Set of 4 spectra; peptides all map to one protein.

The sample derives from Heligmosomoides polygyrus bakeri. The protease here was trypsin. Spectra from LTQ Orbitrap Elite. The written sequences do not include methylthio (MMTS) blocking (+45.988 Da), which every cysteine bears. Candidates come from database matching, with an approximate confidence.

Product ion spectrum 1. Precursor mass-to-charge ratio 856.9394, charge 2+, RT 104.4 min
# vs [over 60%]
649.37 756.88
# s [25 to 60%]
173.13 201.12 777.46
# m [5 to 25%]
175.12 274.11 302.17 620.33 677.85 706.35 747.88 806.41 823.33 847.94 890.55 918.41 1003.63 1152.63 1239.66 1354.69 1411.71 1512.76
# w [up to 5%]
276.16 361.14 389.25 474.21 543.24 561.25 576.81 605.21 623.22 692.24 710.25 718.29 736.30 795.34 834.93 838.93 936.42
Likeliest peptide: TVTGDSCLLKPYLTR
ID confidence: confident
Identified fragments: 756.88 [y_13(2+)], 649.37 [y_5], 173.13 [a_2], 777.46 [y_6], 201.12 [b_2], 1512.76 [y_13], 890.55 [y_7], 847.94 [precursor-H2O(2+)], 620.33 [y_10(2+)], 706.35 [y_12(2+)], 1411.71 [y_12], 1239.66 [y_10], 1003.63 [y_8], 1152.63 [y_9], 806.41 [y_14(2+)], 302.17 [b_3], 175.12 [y_1], 823.33 [b_8], 1354.69 [y_11], 677.85 [y_11(2+)], 747.88 [y_13-H2O(2+)], 918.41 [b_9-H2O], 692.24 [b_7-H2O], 710.25 [b_7], 276.16 [y_2], 543.24 [b_6-H2O], 576.81 [y_9(2+)], 936.42 [b_9], 361.14 [internal TGDS], 389.25 [y_3], 561.25 [b_6], 795.34 [a_8]

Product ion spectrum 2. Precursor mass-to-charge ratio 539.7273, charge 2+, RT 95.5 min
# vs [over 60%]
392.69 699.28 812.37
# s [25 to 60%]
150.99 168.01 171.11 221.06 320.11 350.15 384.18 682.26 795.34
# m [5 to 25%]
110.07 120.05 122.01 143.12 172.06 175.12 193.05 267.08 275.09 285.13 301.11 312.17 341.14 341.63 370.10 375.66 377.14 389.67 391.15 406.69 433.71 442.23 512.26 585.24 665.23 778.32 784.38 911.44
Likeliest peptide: NGEFHNLVC
ID confidence: confident
Identified fragments: 812.37 [b_7], 699.28 [b_6], 168.01 [y_1], 795.34 [b_7-NH3], 350.15 [b_6(2+)], 682.26 [b_6-NH3], 784.38 [a_7], 267.08 [y_2], 585.24 [b_5], 406.69 [b_7(2+)], 911.44 [b_8], 512.26 [internal FHNL], 110.07 [immonium H], 341.63 [b_6-NH3(2+)], 341.14 [b_6-H2O(2+)]

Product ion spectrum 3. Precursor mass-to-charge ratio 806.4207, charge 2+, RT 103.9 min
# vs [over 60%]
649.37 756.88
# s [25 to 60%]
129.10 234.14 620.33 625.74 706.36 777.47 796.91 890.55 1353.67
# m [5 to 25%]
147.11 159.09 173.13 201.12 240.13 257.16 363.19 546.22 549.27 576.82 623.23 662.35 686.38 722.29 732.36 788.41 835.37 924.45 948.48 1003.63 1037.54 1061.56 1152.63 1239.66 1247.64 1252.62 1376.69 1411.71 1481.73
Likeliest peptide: VTGDSCLLKPYLTR
ID confidence: probable
Identified fragments: 649.37 [y_5], 756.88 [y_13(2+)], 777.47 [y_6], 890.55 [y_7], 706.36 [y_12(2+)], 620.33 [y_10(2+)], 1411.71 [y_12], 240.13 [b_3-H2O], 1003.63 [y_8], 1152.63 [y_9], 173.13 [a_2], 201.12 [b_2], 1239.66 [y_10], 722.29 [b_7], 576.82 [y_9(2+)], 835.37 [b_8]

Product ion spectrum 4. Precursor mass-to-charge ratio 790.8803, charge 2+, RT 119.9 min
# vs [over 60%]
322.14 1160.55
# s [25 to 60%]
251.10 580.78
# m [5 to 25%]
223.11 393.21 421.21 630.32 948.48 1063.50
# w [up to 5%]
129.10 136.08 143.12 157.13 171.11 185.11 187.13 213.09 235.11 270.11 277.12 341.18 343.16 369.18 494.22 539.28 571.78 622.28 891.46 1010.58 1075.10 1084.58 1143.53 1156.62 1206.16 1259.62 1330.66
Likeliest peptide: SYAVPDGVGLQGICR
ID confidence: confident
Identified fragments: 1160.55 [y_11], 322.14 [b_3], 251.10 [b_2], 580.78 [y_11(2+)], 223.11 [a_2], 948.48 [y_9], 393.21 [a_4], 421.21 [b_4], 1063.50 [y_10], 630.32 [y_12(2+)], 143.12 [internal AV-CO], 369.18 [internal VPDG], 1330.66 [y_13], 1259.62 [y_12], 622.28 [y_5], 494.22 [y_4], 213.09 [internal PD], 571.78 [y_11-H2O(2+)], 1143.53 [y_11-NH3], 891.46 [y_8], 136.08 [immonium Y], 171.11 [internal AV], 539.28 [internal PDGVGL]

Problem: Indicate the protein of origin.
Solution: Sushi domain-containing protein (HPBE_LOCUS14078, A0A183FZB9).

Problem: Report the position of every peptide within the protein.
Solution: TVTGDSCLLKPYLTR (18-32), VTGDSCLLKPYLTR (19-32), SYAVPDGVGLQGICR (47-61), NGEFHNLVC (62-70).

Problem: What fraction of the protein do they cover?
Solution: Coverage = 39/91 residues = 43%.